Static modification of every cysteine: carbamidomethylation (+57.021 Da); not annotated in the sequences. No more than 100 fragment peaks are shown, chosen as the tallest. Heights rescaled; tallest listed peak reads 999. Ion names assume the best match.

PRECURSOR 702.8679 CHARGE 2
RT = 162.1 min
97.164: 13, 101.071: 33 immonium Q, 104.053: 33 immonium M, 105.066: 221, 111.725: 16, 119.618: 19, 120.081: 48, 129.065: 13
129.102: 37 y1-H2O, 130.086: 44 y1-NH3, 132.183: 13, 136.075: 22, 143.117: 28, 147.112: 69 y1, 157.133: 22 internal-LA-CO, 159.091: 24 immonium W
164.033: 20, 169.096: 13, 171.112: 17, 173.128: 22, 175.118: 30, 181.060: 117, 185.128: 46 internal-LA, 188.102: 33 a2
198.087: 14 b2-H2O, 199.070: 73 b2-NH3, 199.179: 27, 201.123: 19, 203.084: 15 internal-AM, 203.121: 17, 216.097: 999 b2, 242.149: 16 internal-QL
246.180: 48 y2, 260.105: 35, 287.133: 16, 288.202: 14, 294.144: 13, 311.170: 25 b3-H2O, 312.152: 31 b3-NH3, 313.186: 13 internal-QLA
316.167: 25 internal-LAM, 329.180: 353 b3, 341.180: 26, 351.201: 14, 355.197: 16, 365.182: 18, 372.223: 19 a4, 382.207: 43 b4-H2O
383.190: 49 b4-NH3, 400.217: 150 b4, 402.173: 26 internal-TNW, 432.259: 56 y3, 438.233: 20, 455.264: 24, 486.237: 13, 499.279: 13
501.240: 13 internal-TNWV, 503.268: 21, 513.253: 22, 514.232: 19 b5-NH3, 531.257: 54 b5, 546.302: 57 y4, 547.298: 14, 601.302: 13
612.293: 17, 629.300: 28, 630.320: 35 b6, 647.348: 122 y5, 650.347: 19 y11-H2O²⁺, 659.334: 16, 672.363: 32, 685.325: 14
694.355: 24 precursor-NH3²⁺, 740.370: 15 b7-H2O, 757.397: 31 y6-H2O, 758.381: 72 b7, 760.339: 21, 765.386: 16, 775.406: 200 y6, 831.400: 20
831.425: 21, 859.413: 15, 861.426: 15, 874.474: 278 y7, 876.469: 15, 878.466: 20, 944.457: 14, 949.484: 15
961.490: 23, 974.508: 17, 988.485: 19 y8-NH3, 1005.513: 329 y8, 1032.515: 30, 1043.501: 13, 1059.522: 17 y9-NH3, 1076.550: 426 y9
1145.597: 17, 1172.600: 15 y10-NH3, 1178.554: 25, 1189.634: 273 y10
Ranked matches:
* SQLAMVQTNWVK	99%
Elemental formula: C62H101N17O18S
Calculated mass: 1403.7231 Da
Precursor mass error: -1.3 ppm
Bond coverage: 10 of 11
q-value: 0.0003
Observed mass: 1403.721 Da

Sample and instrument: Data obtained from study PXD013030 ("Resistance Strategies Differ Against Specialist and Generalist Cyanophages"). Experimental condition: organism: Synechococcus; treatment: cyanophage infection. Protein cleavage by trypsin. The spectra come from Q Exactive, and fragmentation was by HCD.